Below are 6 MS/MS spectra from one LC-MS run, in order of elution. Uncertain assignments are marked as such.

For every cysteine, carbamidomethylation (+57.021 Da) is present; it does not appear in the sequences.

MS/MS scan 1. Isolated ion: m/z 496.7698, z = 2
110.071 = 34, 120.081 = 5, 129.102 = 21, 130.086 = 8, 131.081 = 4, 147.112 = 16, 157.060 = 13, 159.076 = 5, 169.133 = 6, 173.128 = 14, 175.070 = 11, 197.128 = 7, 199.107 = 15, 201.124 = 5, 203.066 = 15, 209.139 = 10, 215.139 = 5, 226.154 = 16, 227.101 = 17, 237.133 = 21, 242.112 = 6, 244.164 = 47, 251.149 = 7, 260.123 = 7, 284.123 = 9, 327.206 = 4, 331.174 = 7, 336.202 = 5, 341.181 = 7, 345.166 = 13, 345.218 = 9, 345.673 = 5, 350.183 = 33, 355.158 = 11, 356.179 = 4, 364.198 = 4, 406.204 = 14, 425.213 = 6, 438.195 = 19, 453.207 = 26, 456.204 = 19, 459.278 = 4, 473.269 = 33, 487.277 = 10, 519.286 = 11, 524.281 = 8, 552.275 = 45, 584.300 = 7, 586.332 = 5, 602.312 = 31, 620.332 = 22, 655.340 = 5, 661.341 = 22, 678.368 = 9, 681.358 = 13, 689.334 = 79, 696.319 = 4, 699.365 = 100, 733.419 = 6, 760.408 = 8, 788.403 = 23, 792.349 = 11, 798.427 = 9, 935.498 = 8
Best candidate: TGTLTIGSSR - 0.90
Precursor error: -4.8 ppm; Bonds covered: 5 of 9
Peak annotations:
110.071 = 34 <n/a>, 120.081 = 5 <n/a>, 129.102 = 21 <n/a>, 130.086 = 8 <n/a>, 131.081 = 4 <a2+>, 147.112 = 16 <n/a>, 157.060 = 13 <n/a>, 159.076 = 5 <b2+>, 169.133 = 6 <n/a>, 173.128 = 14 <n/a>, 175.070 = 11 <n/a>, 197.128 = 7 <n/a>, 199.107 = 15 <n/a>, 201.124 = 5 <n/a>, 203.066 = 15 <n/a>, 209.139 = 10 <n/a>, 215.139 = 5 <n/a>, 226.154 = 16 <n/a>, 227.101 = 17 <n/a>, 237.133 = 21 <n/a>, 242.112 = 6 <b3-H2O+>, 244.164 = 47 <n/a>, 251.149 = 7 <n/a>, 260.123 = 7 <b3+>, 284.123 = 9 <n/a>, 327.206 = 4 <n/a>, 331.174 = 7 <y3-H2O+>, 336.202 = 5 <n/a>, 341.181 = 7 <n/a>, 345.166 = 13 <n/a>, 345.218 = 9 <n/a>, 345.673 = 5 <n/a>, 350.183 = 33 <n/a>, 355.158 = 11 <n/a>, 356.179 = 4 <n/a>, 364.198 = 4 <n/a>, 406.204 = 14 <y4+>, 425.213 = 6 <n/a>, 438.195 = 19 <n/a>, 453.207 = 26 <n/a>, 456.204 = 19 <n/a>, 459.278 = 4 <n/a>, 473.269 = 33 <n/a>, 487.277 = 10 <n/a>, 519.286 = 11 <y5+>, 524.281 = 8 <n/a>, 552.275 = 45 <n/a>, 584.300 = 7 <n/a>, 586.332 = 5 <n/a>, 602.312 = 31 <n/a>, 620.332 = 22 <y6+>, 655.340 = 5 <n/a>, 661.341 = 22 <n/a>, 678.368 = 9 <n/a>, 681.358 = 13 <n/a>, 689.334 = 79 <n/a>, 696.319 = 4 <n/a>, 699.365 = 100 <n/a>, 733.419 = 6 <y7+>, 760.408 = 8 <n/a>, 788.403 = 23 <n/a>, 792.349 = 11 <n/a>, 798.427 = 9 <n/a>, 935.498 = 8 <n/a>
Likely interfering peptide: SDIHVHVPEGATPK, 3+, precursor 496.26. Ions: y1+ 147.11, b2+ 203.07, y2+ 244.16, b4+ 453.21, y5+ 473.27, b5+ 552.28, y6+ 602.31, b6+ 689.33, y7+ 699.37, b7+ 788.40, y8+ 798.43, y9+ 935.50

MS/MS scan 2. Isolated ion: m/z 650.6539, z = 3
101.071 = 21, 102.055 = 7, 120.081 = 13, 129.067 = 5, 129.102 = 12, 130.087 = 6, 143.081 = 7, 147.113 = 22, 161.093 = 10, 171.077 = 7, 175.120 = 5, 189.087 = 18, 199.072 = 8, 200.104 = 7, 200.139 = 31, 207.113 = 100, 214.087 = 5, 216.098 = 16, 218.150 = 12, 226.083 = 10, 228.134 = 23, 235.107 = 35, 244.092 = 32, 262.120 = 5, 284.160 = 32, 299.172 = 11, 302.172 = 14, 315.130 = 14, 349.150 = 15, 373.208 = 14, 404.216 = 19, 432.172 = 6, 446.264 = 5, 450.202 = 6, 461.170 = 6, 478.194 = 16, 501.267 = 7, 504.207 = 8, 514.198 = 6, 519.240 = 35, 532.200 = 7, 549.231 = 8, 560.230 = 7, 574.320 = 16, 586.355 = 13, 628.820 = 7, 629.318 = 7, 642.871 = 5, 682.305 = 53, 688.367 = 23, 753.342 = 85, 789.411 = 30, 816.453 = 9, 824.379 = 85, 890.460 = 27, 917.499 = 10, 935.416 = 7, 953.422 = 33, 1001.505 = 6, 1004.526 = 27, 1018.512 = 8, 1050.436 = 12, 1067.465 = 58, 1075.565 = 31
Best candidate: STLAQSSEQQTTNGADIAK - 0.99
Precursor error: +3.1 ppm; Bonds covered: 12 of 18
Peak annotations:
101.071 = 21 <imm Q>, 102.055 = 7 <imm E>, 120.081 = 13 <n/a>, 129.067 = 5 <n/a>, 129.102 = 12 <y1-H2O+>, 130.087 = 6 <y1-NH3+>, 143.081 = 7 <n/a>, 147.113 = 22 <y1+>, 161.093 = 10 <a2+>, 171.077 = 7 <b2-H2O+>, 175.120 = 5 <n/a>, 189.087 = 18 <b2+>, 199.072 = 8 <n/a>, 200.104 = 7 <n/a>, 200.139 = 31 <y2-H2O+>, 207.113 = 100 <n/a>, 214.087 = 5 <n/a>, 216.098 = 16 <n/a>, 218.150 = 12 <y2+>, 226.083 = 10 <n/a>, 228.134 = 23 <n/a>, 235.107 = 35 <n/a>, 244.092 = 32 <internal GAD>, 262.120 = 5 <n/a>, 284.160 = 32 <b3-H2O+>, 299.172 = 11 <n/a>, 302.172 = 14 <b3+>, 315.130 = 14 <n/a>, 349.150 = 15 <n/a>, 373.208 = 14 <b4+>, 404.216 = 19 <n/a>, 432.172 = 6 <internal QSSE>, 446.264 = 5 <y4+>, 450.202 = 6 <n/a>, 461.170 = 6 <n/a>, 478.194 = 16 <n/a>, 501.267 = 7 <b5+>, 504.207 = 8 <n/a>, 514.198 = 6 <n/a>, 519.240 = 35 <n/a>, 532.200 = 7 <n/a>, 549.231 = 8 <n/a>, 560.230 = 7 <n/a>, 574.320 = 16 <y6+>, 586.355 = 13 <n/a>, 628.820 = 7 <n/a>, 629.318 = 7 <n/a>, 642.871 = 5 <n/a>, 682.305 = 53 <n/a>, 688.367 = 23 <y7+>, 753.342 = 85 <n/a>, 789.411 = 30 <y8+>, 816.453 = 9 <n/a>, 824.379 = 85 <n/a>, 890.460 = 27 <y9+>, 917.499 = 10 <n/a>, 935.416 = 7 <n/a>, 953.422 = 33 <n/a>, 1001.505 = 6 <n/a>, 1004.526 = 27 <n/a>, 1018.512 = 8 <y10+>, 1050.436 = 12 <n/a>, 1067.465 = 58 <n/a>, 1075.565 = 31 <n/a>

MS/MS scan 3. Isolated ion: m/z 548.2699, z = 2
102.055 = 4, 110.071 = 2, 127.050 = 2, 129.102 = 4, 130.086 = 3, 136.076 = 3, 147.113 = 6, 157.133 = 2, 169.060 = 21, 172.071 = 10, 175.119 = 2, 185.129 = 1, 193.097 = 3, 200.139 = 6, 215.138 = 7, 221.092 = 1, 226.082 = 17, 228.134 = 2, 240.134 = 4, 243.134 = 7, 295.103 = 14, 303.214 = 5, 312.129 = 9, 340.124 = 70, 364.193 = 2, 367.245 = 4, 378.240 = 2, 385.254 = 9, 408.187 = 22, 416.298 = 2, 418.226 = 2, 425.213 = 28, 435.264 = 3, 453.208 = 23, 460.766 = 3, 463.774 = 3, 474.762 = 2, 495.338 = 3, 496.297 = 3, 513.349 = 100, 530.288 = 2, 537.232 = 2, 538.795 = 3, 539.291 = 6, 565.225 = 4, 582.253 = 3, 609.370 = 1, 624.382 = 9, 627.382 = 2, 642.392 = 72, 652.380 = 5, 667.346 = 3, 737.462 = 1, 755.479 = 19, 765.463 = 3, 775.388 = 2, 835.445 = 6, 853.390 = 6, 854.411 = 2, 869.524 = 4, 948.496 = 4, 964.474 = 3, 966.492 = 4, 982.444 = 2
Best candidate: IEDAYTEVR - 0.65
Peak annotations:
102.055 = 4 <imm E>, 110.071 = 2 <n/a>, 127.050 = 2 <n/a>, 129.102 = 4 <n/a>, 130.086 = 3 <n/a>, 136.076 = 3 <imm Y>, 147.113 = 6 <n/a>, 157.133 = 2 <n/a>, 169.060 = 21 <n/a>, 172.071 = 10 <n/a>, 175.119 = 2 <y1+>, 185.129 = 1 <n/a>, 193.097 = 3 <n/a>, 200.139 = 6 <n/a>, 215.138 = 7 <a2+>, 221.092 = 1 <n/a>, 226.082 = 17 <n/a>, 228.134 = 2 <n/a>, 240.134 = 4 <n/a>, 243.134 = 7 <b2+>, 295.103 = 14 <n/a>, 303.214 = 5 <n/a>, 312.129 = 9 <n/a>, 340.124 = 70 <n/a>, 364.193 = 2 <n/a>, 367.245 = 4 <n/a>, 378.240 = 2 <n/a>, 385.254 = 9 <n/a>, 408.187 = 22 <n/a>, 416.298 = 2 <n/a>, 418.226 = 2 <n/a>, 425.213 = 28 <n/a>, 435.264 = 3 <n/a>, 453.208 = 23 <n/a>, 460.766 = 3 <n/a>, 463.774 = 3 <n/a>, 474.762 = 2 <n/a>, 495.338 = 3 <n/a>, 496.297 = 3 <n/a>, 513.349 = 100 <n/a>, 530.288 = 2 <n/a>, 537.232 = 2 <n/a>, 538.795 = 3 <n/a>, 539.291 = 6 <n/a>, 565.225 = 4 <n/a>, 582.253 = 3 <n/a>, 609.370 = 1 <n/a>, 624.382 = 9 <n/a>, 627.382 = 2 <n/a>, 642.392 = 72 <n/a>, 652.380 = 5 <n/a>, 667.346 = 3 <y5+>, 737.462 = 1 <n/a>, 755.479 = 19 <n/a>, 765.463 = 3 <n/a>, 775.388 = 2 <n/a>, 835.445 = 6 <n/a>, 853.390 = 6 <y7+>, 854.411 = 2 <n/a>, 869.524 = 4 <n/a>, 948.496 = 4 <n/a>, 964.474 = 3 <n/a>, 966.492 = 4 <n/a>, 982.444 = 2 <y8+>

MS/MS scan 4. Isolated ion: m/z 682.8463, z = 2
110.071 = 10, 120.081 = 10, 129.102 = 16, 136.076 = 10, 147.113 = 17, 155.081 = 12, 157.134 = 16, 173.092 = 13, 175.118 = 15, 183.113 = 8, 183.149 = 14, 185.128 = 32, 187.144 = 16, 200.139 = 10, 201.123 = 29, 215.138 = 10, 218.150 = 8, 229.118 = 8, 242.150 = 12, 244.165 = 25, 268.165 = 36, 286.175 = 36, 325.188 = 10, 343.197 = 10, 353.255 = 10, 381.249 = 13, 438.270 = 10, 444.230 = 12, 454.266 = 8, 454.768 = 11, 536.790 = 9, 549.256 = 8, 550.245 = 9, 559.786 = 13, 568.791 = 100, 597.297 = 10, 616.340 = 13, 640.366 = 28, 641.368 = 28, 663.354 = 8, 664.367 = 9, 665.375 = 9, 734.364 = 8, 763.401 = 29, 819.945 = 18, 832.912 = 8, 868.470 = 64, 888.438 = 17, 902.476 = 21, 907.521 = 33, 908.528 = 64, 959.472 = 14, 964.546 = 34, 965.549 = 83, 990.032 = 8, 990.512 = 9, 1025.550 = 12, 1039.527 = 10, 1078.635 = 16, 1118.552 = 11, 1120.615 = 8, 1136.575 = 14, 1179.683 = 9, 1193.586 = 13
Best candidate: DIPGTAM[Oxidation]GFAGLAK - 0.90
Precursor error: -1.9 ppm; Bonds covered: 4 of 13
Peak annotations:
110.071 = 10 <n/a>, 120.081 = 10 <imm F>, 129.102 = 16 <y1-H2O+>, 136.076 = 10 <n/a>, 147.113 = 17 <y1+>, 155.081 = 12 <n/a>, 157.134 = 16 <n/a>, 173.092 = 13 <n/a>, 175.118 = 15 <n/a>, 183.113 = 8 <n/a>, 183.149 = 14 <n/a>, 185.128 = 32 <n/a>, 187.144 = 16 <n/a>, 200.139 = 10 <y2-H2O+>, 201.123 = 29 <a2+>, 215.138 = 10 <n/a>, 218.150 = 8 <y2+>, 229.118 = 8 <b2+>, 242.150 = 12 <n/a>, 244.165 = 25 <n/a>, 268.165 = 36 <n/a>, 286.175 = 36 <n/a>, 325.188 = 10 <n/a>, 343.197 = 10 <n/a>, 353.255 = 10 <n/a>, 381.249 = 13 <n/a>, 438.270 = 10 <n/a>, 444.230 = 12 <n/a>, 454.266 = 8 <n/a>, 454.768 = 11 <n/a>, 536.790 = 9 <y12-CH4SO++>, 549.256 = 8 <n/a>, 550.245 = 9 <n/a>, 559.786 = 13 <y12-H2O++>, 568.791 = 100 <y12++>, 597.297 = 10 <n/a>, 616.340 = 13 <n/a>, 640.366 = 28 <n/a>, 641.368 = 28 <n/a>, 663.354 = 8 <n/a>, 664.367 = 9 <n/a>, 665.375 = 9 <n/a>, 734.364 = 8 <n/a>, 763.401 = 29 <n/a>, 819.945 = 18 <n/a>, 832.912 = 8 <n/a>, 868.470 = 64 <n/a>, 888.438 = 17 <n/a>, 902.476 = 21 <n/a>, 907.521 = 33 <n/a>, 908.528 = 64 <n/a>, 959.472 = 14 <n/a>, 964.546 = 34 <n/a>, 965.549 = 83 <n/a>, 990.032 = 8 <n/a>, 990.512 = 9 <n/a>, 1025.550 = 12 <n/a>, 1039.527 = 10 <y11+>, 1078.635 = 16 <n/a>, 1118.552 = 11 <n/a>, 1120.615 = 8 <n/a>, 1136.575 = 14 <y12+>, 1179.683 = 9 <n/a>, 1193.586 = 13 <n/a>
Likely interfering peptide: IATLGPGLPEGLPK, 2+, precursor 681.90. Ions: b2+ 185.13, y2+ 244.17, b3+ 286.18, y6+ 640.37, y9+ 907.52, y10+ 964.55

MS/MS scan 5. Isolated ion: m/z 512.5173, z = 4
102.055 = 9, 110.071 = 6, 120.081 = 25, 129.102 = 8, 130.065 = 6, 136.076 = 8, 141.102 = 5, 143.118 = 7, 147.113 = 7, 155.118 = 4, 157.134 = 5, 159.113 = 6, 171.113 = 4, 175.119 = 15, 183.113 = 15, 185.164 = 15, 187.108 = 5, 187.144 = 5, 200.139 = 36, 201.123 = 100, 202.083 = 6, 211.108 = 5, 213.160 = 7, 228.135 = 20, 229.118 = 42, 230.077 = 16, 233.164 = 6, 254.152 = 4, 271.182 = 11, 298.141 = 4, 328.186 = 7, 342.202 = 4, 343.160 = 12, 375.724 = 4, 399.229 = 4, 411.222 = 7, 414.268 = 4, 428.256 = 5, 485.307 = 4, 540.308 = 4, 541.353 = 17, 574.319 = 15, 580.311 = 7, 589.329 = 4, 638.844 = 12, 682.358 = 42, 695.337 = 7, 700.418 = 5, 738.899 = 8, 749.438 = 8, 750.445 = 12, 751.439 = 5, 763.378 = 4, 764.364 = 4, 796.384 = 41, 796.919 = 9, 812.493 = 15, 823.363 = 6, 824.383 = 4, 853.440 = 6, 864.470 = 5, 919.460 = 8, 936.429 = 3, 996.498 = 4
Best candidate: DLLNDLSEGLSHPDPIRR - 0.90
Precursor error: -4.5 ppm; Bonds covered: 8 of 17
Peak annotations:
102.055 = 9 <imm E>, 110.071 = 6 <imm H>, 120.081 = 25 <n/a>, 129.102 = 8 <n/a>, 130.065 = 6 <n/a>, 136.076 = 8 <n/a>, 141.102 = 5 <n/a>, 143.118 = 7 <n/a>, 147.113 = 7 <n/a>, 155.118 = 4 <n/a>, 157.134 = 5 <n/a>, 159.113 = 6 <n/a>, 171.113 = 4 <n/a>, 175.119 = 15 <y1+>, 183.113 = 15 <n/a>, 185.164 = 15 <n/a>, 187.108 = 5 <n/a>, 187.144 = 5 <n/a>, 200.139 = 36 <n/a>, 201.123 = 100 <a2+>, 202.083 = 6 <n/a>, 211.108 = 5 <b2-H2O+>, 213.160 = 7 <n/a>, 228.135 = 20 <n/a>, 229.118 = 42 <b2+>, 230.077 = 16 <n/a>, 233.164 = 6 <n/a>, 254.152 = 4 <n/a>, 271.182 = 11 <y4++>, 298.141 = 4 <n/a>, 328.186 = 7 <n/a>, 342.202 = 4 <b3+>, 343.160 = 12 <internal LND>, 375.724 = 4 <n/a>, 399.229 = 4 <n/a>, 411.222 = 7 <n/a>, 414.268 = 4 <n/a>, 428.256 = 5 <n/a>, 485.307 = 4 <n/a>, 540.308 = 4 <n/a>, 541.353 = 17 <y4+>, 574.319 = 15 <y10++>, 580.311 = 7 <n/a>, 589.329 = 4 <n/a>, 638.844 = 12 <y11++>, 682.358 = 42 <y12++>, 695.337 = 7 <n/a>, 700.418 = 5 <n/a>, 738.899 = 8 <y13++>, 749.438 = 8 <n/a>, 750.445 = 12 <n/a>, 751.439 = 5 <n/a>, 763.378 = 4 <n/a>, 764.364 = 4 <n/a>, 796.384 = 41 <n/a>, 796.919 = 9 <n/a>, 812.493 = 15 <n/a>, 823.363 = 6 <n/a>, 824.383 = 4 <n/a>, 853.440 = 6 <y15++>, 864.470 = 5 <n/a>, 919.460 = 8 <n/a>, 936.429 = 3 <n/a>, 996.498 = 4 <n/a>

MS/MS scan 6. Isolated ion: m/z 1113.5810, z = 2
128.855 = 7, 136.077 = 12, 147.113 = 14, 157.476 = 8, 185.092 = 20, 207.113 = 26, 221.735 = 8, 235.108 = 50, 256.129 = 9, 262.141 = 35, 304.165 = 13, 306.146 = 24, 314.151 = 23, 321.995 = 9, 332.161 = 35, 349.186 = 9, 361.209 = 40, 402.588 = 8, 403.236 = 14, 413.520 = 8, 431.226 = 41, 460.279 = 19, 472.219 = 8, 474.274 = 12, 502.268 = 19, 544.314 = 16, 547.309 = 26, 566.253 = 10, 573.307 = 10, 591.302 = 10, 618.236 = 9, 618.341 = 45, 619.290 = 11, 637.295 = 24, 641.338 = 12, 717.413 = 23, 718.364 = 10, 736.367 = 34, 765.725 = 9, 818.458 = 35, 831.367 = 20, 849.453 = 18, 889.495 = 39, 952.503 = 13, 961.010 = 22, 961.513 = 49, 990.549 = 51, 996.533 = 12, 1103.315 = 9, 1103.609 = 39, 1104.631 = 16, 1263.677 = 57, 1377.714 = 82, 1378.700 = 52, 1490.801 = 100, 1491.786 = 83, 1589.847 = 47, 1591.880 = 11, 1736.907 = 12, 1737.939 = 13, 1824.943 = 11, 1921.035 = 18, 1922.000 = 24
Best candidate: AYAPSFVLNCLTATVASVVDK - 0.99
Precursor error: +3.3 ppm; Bonds covered: 18 of 20
Peak annotations:
128.855 = 7 <n/a>, 136.077 = 12 <imm Y>, 147.113 = 14 <y1+>, 157.476 = 8 <n/a>, 185.092 = 20 <internal PS>, 207.113 = 26 <a2+>, 221.735 = 8 <n/a>, 235.108 = 50 <b2+>, 256.129 = 9 <internal APS>, 262.141 = 35 <y2+>, 304.165 = 13 <n/a>, 306.146 = 24 <b3+>, 314.151 = 23 <n/a>, 321.995 = 9 <n/a>, 332.161 = 35 <internal YAP>, 349.186 = 9 <n/a>, 361.209 = 40 <y3+>, 402.588 = 8 <n/a>, 403.236 = 14 <n/a>, 413.520 = 8 <n/a>, 431.226 = 41 <n/a>, 460.279 = 19 <y4+>, 472.219 = 8 <b5-H2O+>, 474.274 = 12 <internal FVLN>, 502.268 = 19 <n/a>, 544.314 = 16 <internal PSFVL>, 547.309 = 26 <y5+>, 566.253 = 10 <n/a>, 573.307 = 10 <n/a>, 591.302 = 10 <n/a>, 618.236 = 9 <n/a>, 618.341 = 45 <y6+>, 619.290 = 11 <b6-H2O+>, 637.295 = 24 <b6+>, 641.338 = 12 <n/a>, 717.413 = 23 <y7+>, 718.364 = 10 <b7-H2O+>, 736.367 = 34 <b7+>, 765.725 = 9 <n/a>, 818.458 = 35 <y8+>, 831.367 = 20 <n/a>, 849.453 = 18 <b8+>, 889.495 = 39 <y9+>, 952.503 = 13 <y18-NH3++>, 961.010 = 22 <y18++>, 961.513 = 49 <y18++ isotope>, 990.549 = 51 <y10+>, 996.533 = 12 <y19++>, 1103.315 = 9 <n/a>, 1103.609 = 39 <y11+>, 1104.631 = 16 <n/a>, 1263.677 = 57 <y12+>, 1377.714 = 82 <y13+>, 1378.700 = 52 <n/a>, 1490.801 = 100 <y14+>, 1491.786 = 83 <n/a>, 1589.847 = 47 <y15+>, 1591.880 = 11 <n/a>, 1736.907 = 12 <y16+>, 1737.939 = 13 <n/a>, 1824.943 = 11 <n/a>, 1921.035 = 18 <y18+>, 1922.000 = 24 <n/a>

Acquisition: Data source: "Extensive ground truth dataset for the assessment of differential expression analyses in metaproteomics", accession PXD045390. The enzyme used for digestion was trypsin. Run on Orbitrap Exploris 480, fragmented with HCD.